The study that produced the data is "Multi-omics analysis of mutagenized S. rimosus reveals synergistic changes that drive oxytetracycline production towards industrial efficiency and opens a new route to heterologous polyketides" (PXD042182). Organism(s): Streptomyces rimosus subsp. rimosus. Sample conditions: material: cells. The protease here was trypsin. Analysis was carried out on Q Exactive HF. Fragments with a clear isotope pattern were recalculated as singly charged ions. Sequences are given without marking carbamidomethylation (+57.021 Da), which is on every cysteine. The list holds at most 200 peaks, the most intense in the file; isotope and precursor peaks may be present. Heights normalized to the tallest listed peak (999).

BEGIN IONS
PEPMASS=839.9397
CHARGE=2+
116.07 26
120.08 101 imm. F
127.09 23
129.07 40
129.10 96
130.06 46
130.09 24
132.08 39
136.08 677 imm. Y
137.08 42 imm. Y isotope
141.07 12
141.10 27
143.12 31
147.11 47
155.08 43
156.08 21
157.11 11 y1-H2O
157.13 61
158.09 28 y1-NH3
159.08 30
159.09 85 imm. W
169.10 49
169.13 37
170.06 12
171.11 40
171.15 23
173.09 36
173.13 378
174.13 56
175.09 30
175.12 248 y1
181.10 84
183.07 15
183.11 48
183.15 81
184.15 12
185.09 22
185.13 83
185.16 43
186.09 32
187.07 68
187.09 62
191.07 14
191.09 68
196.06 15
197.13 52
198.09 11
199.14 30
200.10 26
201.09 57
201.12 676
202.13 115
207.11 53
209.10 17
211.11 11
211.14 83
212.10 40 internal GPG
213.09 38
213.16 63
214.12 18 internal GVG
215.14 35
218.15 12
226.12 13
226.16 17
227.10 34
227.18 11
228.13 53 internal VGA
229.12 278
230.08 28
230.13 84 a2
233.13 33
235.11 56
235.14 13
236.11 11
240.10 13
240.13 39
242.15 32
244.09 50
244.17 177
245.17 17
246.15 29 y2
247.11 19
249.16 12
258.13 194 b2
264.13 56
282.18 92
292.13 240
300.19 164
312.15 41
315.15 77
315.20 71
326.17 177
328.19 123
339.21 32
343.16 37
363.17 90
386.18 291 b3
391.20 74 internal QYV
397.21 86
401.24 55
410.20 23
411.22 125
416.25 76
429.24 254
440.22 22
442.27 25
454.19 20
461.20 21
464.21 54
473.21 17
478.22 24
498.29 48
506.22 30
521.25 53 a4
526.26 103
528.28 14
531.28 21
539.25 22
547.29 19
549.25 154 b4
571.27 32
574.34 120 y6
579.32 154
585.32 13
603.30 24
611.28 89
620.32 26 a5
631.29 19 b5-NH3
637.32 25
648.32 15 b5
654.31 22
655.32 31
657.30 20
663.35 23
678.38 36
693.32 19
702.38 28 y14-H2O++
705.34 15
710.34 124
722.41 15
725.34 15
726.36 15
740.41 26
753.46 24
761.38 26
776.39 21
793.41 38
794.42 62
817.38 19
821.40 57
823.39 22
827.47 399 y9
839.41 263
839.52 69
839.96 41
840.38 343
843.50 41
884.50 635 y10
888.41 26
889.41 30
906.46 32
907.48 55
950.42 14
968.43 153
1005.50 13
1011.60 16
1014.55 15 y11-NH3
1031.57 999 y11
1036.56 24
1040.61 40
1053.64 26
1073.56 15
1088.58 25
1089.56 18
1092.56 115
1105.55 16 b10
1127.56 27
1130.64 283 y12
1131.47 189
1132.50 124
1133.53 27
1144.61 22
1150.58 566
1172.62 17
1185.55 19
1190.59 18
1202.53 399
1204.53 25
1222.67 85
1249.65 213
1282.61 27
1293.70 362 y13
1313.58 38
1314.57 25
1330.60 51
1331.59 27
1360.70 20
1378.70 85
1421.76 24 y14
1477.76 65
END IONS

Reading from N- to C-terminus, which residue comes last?
R (arginine).

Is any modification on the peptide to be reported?
None to report.

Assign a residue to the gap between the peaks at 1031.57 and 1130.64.
Taking the difference yields 99.07, in agreement with valine (V), residue mass 99.07.

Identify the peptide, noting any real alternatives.
- AWQYVFGPGVGATVAR, 99%

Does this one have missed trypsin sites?
It has none.

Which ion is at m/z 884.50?
m/z: 884.50 | Ion: y10 | Description: the last 10 residues (GPGVGATVAR), charge 1+

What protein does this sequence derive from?
histidine kinase (kdpD2, A0ABY3YWL3), residues 329 to 344.

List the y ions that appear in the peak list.
y1, y2, y6, y9, y10, y11, y12, y13 and y14.